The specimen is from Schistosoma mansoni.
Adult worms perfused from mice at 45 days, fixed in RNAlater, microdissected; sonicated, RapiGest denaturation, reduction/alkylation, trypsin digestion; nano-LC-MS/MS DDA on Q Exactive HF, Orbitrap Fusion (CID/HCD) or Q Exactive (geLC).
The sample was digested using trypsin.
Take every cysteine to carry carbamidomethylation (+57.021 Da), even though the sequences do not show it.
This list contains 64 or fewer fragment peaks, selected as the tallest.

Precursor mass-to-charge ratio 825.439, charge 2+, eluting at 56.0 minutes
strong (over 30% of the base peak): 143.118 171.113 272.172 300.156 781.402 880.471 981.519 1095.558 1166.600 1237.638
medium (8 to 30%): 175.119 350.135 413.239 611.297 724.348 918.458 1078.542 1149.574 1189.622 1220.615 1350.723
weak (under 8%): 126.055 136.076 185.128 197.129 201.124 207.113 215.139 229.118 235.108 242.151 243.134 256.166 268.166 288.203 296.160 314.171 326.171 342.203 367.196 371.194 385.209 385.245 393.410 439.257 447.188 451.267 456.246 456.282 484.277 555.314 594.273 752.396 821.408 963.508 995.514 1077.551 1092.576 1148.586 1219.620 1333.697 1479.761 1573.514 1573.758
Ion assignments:
ion	m/z
Imm-Y	136.076
a2	143.118
b2	171.113
y1	175.119
LA internal	185.128
TV internal	201.124
EL-CO internal	215.139
VE internal	229.118
EL internal	243.134
LAA internal	256.166
y2	288.203
ELA-H2O internal	296.160
b3	300.156
ELA internal	314.171
VEL internal	342.203
ELAA internal	385.209
a4	385.245
b4	413.239
y3	451.267
a5	456.282
b5	484.277
b6	555.314
y4-NH3	594.273
y4	611.297
b8-H2O	752.396
y6	781.402
y7	880.471
y8-H2O	963.508
y8	981.519
y9-H2O	1077.551
y9-NH3	1078.542
y9	1095.558
y10-H2O	1148.586
y10-NH3	1149.574
y10	1166.600
y11-H2O	1219.620
y11-NH3	1220.615
y11	1237.638
y12-NH3	1333.697
y12	1350.723
y13	1479.761
Top hit: AVELAANTVGICYIR
Confidence in the match: 99%
Runners-up: -
PTMs: only the fixed ones
Intensity explained: 80%
Bonds covered: 12 of 14
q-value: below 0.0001
Order taken from the database: A1-V2, G10-I11
Probable second peptide in the scan: AYDIPPPPVDISDPR (2+, m/z 826.42): b2 235.108, y2 272.172, b3 350.135, y9 995.514, y10 1092.576, y11 1189.622